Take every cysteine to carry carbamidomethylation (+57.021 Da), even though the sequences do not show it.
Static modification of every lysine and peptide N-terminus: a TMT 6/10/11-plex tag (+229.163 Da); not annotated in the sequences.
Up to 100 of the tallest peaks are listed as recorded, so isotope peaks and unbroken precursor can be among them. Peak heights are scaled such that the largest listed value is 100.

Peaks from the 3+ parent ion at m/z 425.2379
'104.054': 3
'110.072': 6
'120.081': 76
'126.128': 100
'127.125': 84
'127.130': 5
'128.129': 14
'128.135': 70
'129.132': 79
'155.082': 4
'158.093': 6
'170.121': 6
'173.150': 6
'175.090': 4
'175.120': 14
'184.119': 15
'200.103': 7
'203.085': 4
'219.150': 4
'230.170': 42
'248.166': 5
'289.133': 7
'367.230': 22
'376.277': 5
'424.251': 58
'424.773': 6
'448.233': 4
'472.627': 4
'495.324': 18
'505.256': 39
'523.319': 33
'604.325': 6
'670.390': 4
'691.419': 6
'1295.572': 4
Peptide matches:
* HGVFVGAAMR, 99%
PTMs: only the fixed ones
Chemical formula: C54[13C]4H93N16[15N]O13S
Theoretical neutral mass: 1272.6964 Da
Source protein: phosphoenolpyruvate carboxykinase (GTP) (pck2, Q6P3H6)
Residues: 461-470
Residues whose order the peaks leave open: G2-V3, A7-M9
Peak assignments: 104.05 = immonium M | 110.07 = immonium H | 120.08 = immonium F | 126.13 = tag reporter | 127.13 = tag reporter | 127.13 = tag reporter | 128.13 = tag reporter | 128.14 = tag reporter | 129.13 = tag reporter | 158.09 = y_1-NH3 | 175.09 = int(AM-CO) | 175.12 = y_1 | 184.12 = b_1^2 | 200.10 = int(GAA) | 203.09 = int(AM) | 230.17 = whole tag | 289.13 = y_2-NH3 | 367.23 = b_1 | 448.23 = y_4 | 495.32 = a_3 | 505.26 = y_5 | 523.32 = b_3 | 604.33 = y_6 | 670.39 = b_4

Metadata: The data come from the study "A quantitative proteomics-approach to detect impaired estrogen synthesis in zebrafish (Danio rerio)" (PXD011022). Taxonomy: Danio rerio. Sample details: material: liver; time: 21 days exposure. Cleavage enzyme: trypsin. Instrument of acquisition: Q Exactive.